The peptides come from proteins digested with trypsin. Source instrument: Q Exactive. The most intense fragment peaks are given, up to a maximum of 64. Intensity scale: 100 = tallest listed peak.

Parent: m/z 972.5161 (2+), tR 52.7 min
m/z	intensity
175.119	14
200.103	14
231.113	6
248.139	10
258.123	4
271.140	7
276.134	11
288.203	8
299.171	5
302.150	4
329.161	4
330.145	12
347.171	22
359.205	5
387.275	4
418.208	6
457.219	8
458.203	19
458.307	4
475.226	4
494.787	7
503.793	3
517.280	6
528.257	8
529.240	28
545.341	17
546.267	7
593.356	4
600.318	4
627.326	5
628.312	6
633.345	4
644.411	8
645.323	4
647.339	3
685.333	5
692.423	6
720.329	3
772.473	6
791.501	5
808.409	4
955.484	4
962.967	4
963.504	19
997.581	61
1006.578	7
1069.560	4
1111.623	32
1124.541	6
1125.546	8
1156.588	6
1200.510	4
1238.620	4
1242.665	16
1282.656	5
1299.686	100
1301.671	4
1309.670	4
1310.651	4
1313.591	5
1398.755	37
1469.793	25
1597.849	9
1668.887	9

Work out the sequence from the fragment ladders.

The 2+ precursor at m/z 972.5161 corresponds to a neutral mass of 1943.018 Da.

y ions in order from the C-terminus, measured from water plus a proton (19.018):
y1 175.119: +156.101 = R
y2 288.203: +113.084 = L/I
y3 387.275: +99.072 = V
y4 458.307: +71.032 = A
y5 545.341: +87.034 = S
y6 644.411: +99.070 = V
y7 772.473: +128.062 = Q
y9 997.581: +225.108 = maybe P + Q; order not shown
y10 1111.623: +114.042 = N
y11 1242.665: +131.042 = M
y12 1299.686: +57.021 = G
y13 1398.755: +99.069 = V
y14 1469.793: +71.038 = A
y15 1597.849: +128.056 = Q
y16 1668.887: +71.038 = A
End of the y ladder to MH+: 275.14 = maybe F + Q, or K + M(+15.99); order not shown

With a proton (1.007) as the starting point, the b ladder from the N-terminus reads:
b2 276.134: +275.127 = maybe F + Q, or K + M(+15.99); order not shown
b3 347.171: +71.037 = A
b4 475.226: +128.055 = Q
b5 546.267: +71.041 = A

What the steps support is [275.127]AQAVGMN[225.108]QVSAVLR; they leave the rest open. Each L may be isoleucine.

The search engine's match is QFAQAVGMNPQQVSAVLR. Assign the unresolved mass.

Gap 275.127 -> QF (275.127)
Gap 225.108 -> PQ (225.111)
The peptide's calculated mass is 1943.005 Da.

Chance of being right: 0.90
Assignments: 175.119 -> y1; 200.103 -> int. AQ; 248.139 -> a2; 258.123 -> b2-H2O; 271.140 -> int. AQA; 276.134 -> b2; 288.203 -> y2; 299.171 -> int. QAV; 329.161 -> b3-H2O; 330.145 -> b3-NH3; 347.171 -> b3; 387.275 -> y3; 418.208 -> int. FAQA; 457.219 -> b4-H2O; 458.203 -> b4-NH3; 458.307 -> y4; 475.226 -> b4; 528.257 -> b5-H2O; 529.240 -> b5-NH3; 545.341 -> y5; 546.267 -> b5; 627.326 -> b6-H2O; 628.312 -> b6-NH3; 644.411 -> y6; 685.333 -> b7-NH3; 772.473 -> y7; 963.504 -> prec-H2O^2; 997.581 -> y9; 1111.623 -> y10; 1242.665 -> y11; 1282.656 -> y12-NH3; 1299.686 -> y12; 1398.755 -> y13; 1469.793 -> y14; 1597.849 -> y15; 1668.887 -> y16